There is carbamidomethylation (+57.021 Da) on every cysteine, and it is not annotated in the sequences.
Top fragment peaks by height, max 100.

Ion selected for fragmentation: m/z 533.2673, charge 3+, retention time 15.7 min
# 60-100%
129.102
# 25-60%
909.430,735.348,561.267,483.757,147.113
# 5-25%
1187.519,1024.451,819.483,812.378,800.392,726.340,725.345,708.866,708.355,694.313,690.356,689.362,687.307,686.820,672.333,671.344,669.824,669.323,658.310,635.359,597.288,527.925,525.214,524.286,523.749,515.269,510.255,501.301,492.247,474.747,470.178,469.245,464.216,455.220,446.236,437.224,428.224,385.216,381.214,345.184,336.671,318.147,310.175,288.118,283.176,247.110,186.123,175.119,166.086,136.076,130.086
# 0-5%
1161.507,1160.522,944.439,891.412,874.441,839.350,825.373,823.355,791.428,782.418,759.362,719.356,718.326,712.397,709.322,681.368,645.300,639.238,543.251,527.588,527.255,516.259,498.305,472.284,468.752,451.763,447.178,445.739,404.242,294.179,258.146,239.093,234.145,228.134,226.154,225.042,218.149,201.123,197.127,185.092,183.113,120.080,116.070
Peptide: KPGKYDPSQSEAYK
How sure: 99%
Modified residues: none; Calculated mass: 1596.7784 Da; Cleavages seen: 13 of 13; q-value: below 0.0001; Order not shown by the fragments: none
Fragment assignments: y1+ at 147.11, y2+ at 310.18, y3+ at 381.21, y4+ at 510.26, y5+ at 597.29, y6+ at 725.35, y7+ at 812.38, y8+ at 909.43, y8++ at 455.22, y9+ at 1024.45, y10+ at 1187.52, y11++ at 658.31, y12++ at 686.82, y13++ at 735.35, b2+ at 226.15, b3+ at 283.18, b6+ at 689.36, b6++ at 345.18, b8++ at 437.22, b13++ at 726.34, y1-H2O+ at 129.10, y1-NH3+ at 130.09, y4-H2O+ at 492.25, y8-H2O+ at 891.41, b6-H2O+ at 671.34, b6-NH3+ at 672.33, b6-NH3++ at 336.67, b8-H2O++ at 428.22, precursor-NH3+++ at 527.59, internal PS at 185.09, internal GK at 186.12, internal SEA at 288.12, internal PGKY at 446.24, internal GKYD at 464.22, internal PGKYD at 561.27, imm(Y) at 136.08, precursor-NH3+++ M+1 at 527.93

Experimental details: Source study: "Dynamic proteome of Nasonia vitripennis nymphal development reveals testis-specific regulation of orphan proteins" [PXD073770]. Species of origin: Nasonia vitripennis. Proteins were cut into peptides with trypsin. Analysis was carried out on Q Exactive HF.